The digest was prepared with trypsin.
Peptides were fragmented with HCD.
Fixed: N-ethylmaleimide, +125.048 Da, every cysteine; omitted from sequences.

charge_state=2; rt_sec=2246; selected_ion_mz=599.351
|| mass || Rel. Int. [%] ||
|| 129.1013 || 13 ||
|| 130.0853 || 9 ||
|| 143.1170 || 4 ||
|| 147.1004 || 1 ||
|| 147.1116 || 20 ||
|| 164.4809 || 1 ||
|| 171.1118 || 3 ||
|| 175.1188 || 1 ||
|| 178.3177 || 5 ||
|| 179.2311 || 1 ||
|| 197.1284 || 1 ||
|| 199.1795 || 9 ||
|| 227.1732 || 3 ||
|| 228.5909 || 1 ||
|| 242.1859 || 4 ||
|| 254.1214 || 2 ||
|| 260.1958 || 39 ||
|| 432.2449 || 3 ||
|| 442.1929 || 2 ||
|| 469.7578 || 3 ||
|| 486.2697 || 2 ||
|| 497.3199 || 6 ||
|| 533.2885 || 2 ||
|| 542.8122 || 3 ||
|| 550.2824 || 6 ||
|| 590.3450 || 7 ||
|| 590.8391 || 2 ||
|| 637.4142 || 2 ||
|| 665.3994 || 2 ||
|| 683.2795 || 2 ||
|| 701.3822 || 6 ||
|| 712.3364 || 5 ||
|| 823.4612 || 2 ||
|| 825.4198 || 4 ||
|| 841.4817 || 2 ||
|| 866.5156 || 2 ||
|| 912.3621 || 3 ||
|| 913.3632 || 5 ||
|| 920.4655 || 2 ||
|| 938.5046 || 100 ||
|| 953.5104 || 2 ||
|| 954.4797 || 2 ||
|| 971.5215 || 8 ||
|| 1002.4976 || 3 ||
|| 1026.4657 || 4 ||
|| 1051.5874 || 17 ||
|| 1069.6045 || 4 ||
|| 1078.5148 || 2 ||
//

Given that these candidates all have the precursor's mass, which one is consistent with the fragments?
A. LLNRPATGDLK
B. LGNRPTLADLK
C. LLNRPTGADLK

LLNRPATGDLK (A).

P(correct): 99%
What each peak is: y1-H2O at 129.1013, y1-NH3 at 130.0853, y1 at 147.1116, a2 at 199.1795, b2 at 227.1732, y2-H2O at 242.1859, y2 at 260.1958, y4 at 432.2449, int PATGD at 442.1929, b9^2+ at 469.7578, y9^2+ at 486.2697, b4 at 497.3199, y5 at 533.2885, y10^2+ at 542.8122, parent-H2O^2+ at 590.3450, parent-NH3^2+ at 590.8391, a6 at 637.4142, b6 at 665.3994, y7 at 701.3822, b9 at 938.5046, y9-H2O at 953.5104, y9 at 971.5215, b10 at 1051.5874